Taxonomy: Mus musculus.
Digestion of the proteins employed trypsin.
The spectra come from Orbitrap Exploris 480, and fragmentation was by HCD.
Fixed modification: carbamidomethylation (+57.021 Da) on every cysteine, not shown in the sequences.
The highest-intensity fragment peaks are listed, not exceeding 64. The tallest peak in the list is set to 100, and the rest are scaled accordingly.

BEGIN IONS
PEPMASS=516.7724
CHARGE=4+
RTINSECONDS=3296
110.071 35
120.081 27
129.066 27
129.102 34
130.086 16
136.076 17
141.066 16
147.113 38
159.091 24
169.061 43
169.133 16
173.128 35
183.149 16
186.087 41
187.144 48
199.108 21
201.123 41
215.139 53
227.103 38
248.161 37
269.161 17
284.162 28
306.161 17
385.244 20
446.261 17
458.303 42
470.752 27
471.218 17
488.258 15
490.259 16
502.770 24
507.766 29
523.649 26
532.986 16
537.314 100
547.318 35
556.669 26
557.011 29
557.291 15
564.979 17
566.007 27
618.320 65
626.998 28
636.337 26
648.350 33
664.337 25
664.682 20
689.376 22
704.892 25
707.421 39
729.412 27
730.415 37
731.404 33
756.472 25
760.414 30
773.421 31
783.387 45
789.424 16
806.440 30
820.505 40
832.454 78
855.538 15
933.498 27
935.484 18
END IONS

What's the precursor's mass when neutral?
Computed: 2063.060 Da. Method: (m/z − 1.00728) × 4.

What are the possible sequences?
GQWFHISDTHVQAVPITK (secure)

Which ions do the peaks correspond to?
m/z 147.113: y1
m/z 248.161: y2
m/z 458.303: y4
m/z 756.472: y7
m/z 855.538: y8
m/z 547.318: y10++
m/z 648.350: y12++
m/z 704.892: y13++
m/z 773.421: y14++
m/z 564.979: y15+++
m/z 626.998: y16+++
m/z 186.087: b2
m/z 129.102: y1-H2O
m/z 130.086: y1-NH3
m/z 169.061: b2-NH3
m/z 110.071: imm(H)
m/z 120.081: imm(F)
m/z 159.091: imm(W)

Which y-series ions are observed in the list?
y1, y2, y4, y7, y8, y10, y12, y13, y14, y15 and y16.

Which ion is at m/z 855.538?
The peak at m/z 855.538 comes from y8, that is, the last 8 residues (VQAVPITK), charge 1+.

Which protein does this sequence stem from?
Ubiquitin carboxyl-terminal hydrolase 16 (Usp16, Q99LG0), residues 793 to 810.

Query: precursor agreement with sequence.
The calculated m/z is 516.7720, so the error is +0.8 ppm.